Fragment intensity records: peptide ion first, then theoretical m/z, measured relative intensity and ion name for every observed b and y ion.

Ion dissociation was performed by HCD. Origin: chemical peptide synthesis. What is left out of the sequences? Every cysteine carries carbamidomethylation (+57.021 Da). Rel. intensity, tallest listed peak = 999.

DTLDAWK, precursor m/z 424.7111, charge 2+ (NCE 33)
147.113	601	y(1)
217.082	380	b(2)
333.192	765	y(2)
367.198	30	y(6)^2
404.229	540	y(3)
519.256	999	y(4)
632.340	688	y(5)
733.388	47	y(6)

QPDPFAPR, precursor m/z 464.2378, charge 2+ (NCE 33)
175.119	82	y(1)
226.119	73	b(2)
272.172	75	y(2)
294.169	22	y(5)^2
341.146	115	b(3)
343.209	25	y(3)
490.277	40	y(4)
587.330	999	y(5)
702.357	14	y(6)

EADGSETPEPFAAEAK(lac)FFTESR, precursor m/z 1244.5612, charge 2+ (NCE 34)
175.119	130	y(1)
201.087	30	b(2)
262.151	236	y(2)
316.114	40	b(3)
373.135	34	b(4)
391.194	92	y(3)
460.167	61	b(5)
492.241	196	y(4)
589.210	44	b(6)
639.310	212	y(5)
690.258	39	b(7)
786.378	332	y(6)
786.888	90	y(13)^2
916.353	39	b(9)
986.494	220	y(7)
1057.531	392	y(8)
1186.574	335	y(9)
1257.611	433	y(10)
1328.648	389	y(11)
1475.717	101	y(12)
1572.769	999	y(13)
1701.812	86	y(14)
1798.865	951	y(15)
1899.912	99	y(16)

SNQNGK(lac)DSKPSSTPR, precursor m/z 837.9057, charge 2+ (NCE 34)
175.119	52	y(1)
202.082	91	b(2)
272.172	150	y(2)
616.318	409	y(11)^2
644.336	999	y(6)
772.431	72	y(7)
859.463	363	y(8)
974.490	166	y(9)
1231.628	123	y(11)

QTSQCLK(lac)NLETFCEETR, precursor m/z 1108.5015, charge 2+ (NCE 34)
175.119	999	y(1)
230.114	241	b(2)
276.167	509	y(2)
405.209	214	y(3)
445.204	231	b(4)
534.252	248	y(4)

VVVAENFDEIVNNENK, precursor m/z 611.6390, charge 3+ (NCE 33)
147.113	67	y(1)
199.144	663	b(2)
261.156	245	y(2)
298.213	252	b(3)
359.180	9	y(6)^2
369.250	133	b(4)
390.198	89	y(3)
415.722	10	y(7)^2
498.292	109	b(5)
504.241	240	y(4)
611.291	32	y(10)^2
612.335	170	b(6)
618.284	763	y(5)
717.353	999	y(6)
759.404	77	b(7)
830.437	286	y(7)
874.430	90	b(8)
959.479	192	y(8)
1003.473	99	b(9)
1074.506	215	y(9)
1221.575	44	y(10)
1335.618	35	y(11)
1535.697	11	y(13)